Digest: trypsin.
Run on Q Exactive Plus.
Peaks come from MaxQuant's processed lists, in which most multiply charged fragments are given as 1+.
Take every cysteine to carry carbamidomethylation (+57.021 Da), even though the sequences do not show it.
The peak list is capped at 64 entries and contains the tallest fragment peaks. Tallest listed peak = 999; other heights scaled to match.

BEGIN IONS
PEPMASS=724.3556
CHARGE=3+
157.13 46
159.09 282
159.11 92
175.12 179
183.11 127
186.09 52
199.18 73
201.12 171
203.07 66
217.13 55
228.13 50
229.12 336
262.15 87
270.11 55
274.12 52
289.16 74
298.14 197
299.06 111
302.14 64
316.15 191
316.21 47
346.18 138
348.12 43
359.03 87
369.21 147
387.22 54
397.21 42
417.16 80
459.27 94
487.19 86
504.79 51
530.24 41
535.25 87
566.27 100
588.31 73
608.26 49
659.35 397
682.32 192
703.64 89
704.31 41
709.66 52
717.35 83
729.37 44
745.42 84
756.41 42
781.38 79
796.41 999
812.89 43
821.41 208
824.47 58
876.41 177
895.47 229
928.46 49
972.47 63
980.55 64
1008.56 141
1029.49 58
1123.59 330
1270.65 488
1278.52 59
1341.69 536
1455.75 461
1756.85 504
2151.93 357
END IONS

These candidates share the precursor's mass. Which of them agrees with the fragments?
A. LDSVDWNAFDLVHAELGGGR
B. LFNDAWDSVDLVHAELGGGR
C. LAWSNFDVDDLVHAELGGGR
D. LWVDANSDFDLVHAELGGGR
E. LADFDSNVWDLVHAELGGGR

A; LDSVDWNAFDLVHAELGGGR. b and y ions matched in the spectrum: 21 for A, 12 for B, 12 for C, 13 for D and 12 for E.

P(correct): 99%
Peak labels: 175.12: y1 | 289.16: y3 | 346.18: y4 | 459.27: y5 | 588.31: y6 | 659.35: y7 | 796.41: y8 | 895.47: y9 | 1008.56: y10 | 504.79: y10²⁺ | 1123.59: y11 | 1270.65: y12 | 1341.69: y13 | 1455.75: y14 | 821.41: y15²⁺ | 1756.85: y16 | 928.46: y17²⁺ | 1029.49: y19²⁺ | 229.12: b2 | 316.15: b3 | 530.24: b5 | 812.89: y15-NH3²⁺ | 298.14: b3-H2O | 397.21: b4-H2O | 201.12: a2 | 186.09: int. NA | 203.07: int. DS | 228.13: int. LGG | 417.16: int. DSVD | 487.19: int. DWNA | 159.09: imm. W